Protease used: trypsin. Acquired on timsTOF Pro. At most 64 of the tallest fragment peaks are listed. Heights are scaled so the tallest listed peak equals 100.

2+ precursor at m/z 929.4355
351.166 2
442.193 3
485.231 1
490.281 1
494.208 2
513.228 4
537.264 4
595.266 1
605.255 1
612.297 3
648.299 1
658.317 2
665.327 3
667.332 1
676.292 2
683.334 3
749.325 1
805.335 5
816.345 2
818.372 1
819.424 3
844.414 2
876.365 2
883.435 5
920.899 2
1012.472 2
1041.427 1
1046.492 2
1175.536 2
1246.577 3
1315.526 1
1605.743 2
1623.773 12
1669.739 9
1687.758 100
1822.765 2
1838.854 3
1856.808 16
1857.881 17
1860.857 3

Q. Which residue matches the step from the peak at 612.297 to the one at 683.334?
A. Gap: 71.037 | Match: alanine (A) | Residue mass: 71.037

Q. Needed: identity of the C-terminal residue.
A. Lysine, symbol K.

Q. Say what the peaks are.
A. 351.166 [y3], 442.193 [internal PTDQ], 513.228 [internal PTDQA], 537.264 [y5], 595.266 [b6-NH3], 612.297 [b6], 648.299 [y6-NH3], 665.327 [y6], 676.292 [internal PTDQAY], 683.334 [b7], 883.435 [y8], 1012.472 [y9], 1175.536 [y10], 1246.577 [y11], 1669.739 [y15-H2O], 1687.758 [y15]

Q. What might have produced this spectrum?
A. AVPTDQAYEAFQSVGM[+15.9949]K (almost certain)

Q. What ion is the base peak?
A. The ion y15 accounts for m/z 1687.758: the last 15 residues (PTDQAYEAFQSVGMK), charge 1+.